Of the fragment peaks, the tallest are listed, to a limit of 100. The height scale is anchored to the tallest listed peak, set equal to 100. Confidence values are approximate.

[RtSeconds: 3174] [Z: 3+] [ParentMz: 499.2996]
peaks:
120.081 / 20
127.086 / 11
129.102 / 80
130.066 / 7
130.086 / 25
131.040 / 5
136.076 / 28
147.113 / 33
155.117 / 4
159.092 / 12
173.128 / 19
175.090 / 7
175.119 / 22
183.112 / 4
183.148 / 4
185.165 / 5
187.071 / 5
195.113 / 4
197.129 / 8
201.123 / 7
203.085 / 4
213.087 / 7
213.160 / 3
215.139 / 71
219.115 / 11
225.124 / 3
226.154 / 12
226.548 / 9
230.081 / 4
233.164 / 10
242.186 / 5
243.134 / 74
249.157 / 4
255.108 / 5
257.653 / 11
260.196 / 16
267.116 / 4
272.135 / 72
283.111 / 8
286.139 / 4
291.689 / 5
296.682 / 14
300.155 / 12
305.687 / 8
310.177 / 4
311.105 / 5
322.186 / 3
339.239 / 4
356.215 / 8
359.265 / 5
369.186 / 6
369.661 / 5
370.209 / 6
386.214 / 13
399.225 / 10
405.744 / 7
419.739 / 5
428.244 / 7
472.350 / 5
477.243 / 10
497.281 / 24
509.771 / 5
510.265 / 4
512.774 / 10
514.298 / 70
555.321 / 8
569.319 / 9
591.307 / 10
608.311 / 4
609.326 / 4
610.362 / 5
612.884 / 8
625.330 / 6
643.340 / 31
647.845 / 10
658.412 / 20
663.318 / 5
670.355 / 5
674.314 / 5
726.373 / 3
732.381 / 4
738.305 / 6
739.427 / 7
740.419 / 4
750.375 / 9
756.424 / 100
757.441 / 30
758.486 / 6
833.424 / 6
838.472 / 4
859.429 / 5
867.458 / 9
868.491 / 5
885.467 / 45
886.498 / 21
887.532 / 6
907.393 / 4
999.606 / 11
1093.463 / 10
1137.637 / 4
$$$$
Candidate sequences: {"KLEGLS[-18.0106]EREIVLK": "speculative", "KLEGLSE[-18.0106]REIVLK": "speculative", "KLEGLSERE[-18.0106]IVLK": "speculative", "KLE[-18.0106]GLSEREIVLK": "speculative"}
Precursor neutral mass: 1494.877 Da
Explained peaks under the best match: y1-H2O (129.102); y1 (147.113); y1-NH3 (130.086); y2 (260.196); b6-H2O 2+ (296.682); b9 2+ (512.774); b10 2+ (569.319); b6 2+ (305.687); b4 (428.244); b7 2+ (370.209); y3 (359.265); b2 (242.186); b6 (610.362); y4 (472.350); b10 (1137.637)

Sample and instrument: The sample comes from Fervidobacterium pennivorans DSM 9078. Sample details: strain: DSM 9078; genome: CP003260. Enzyme: trypsin. Instrument = Orbitrap Exploris 480.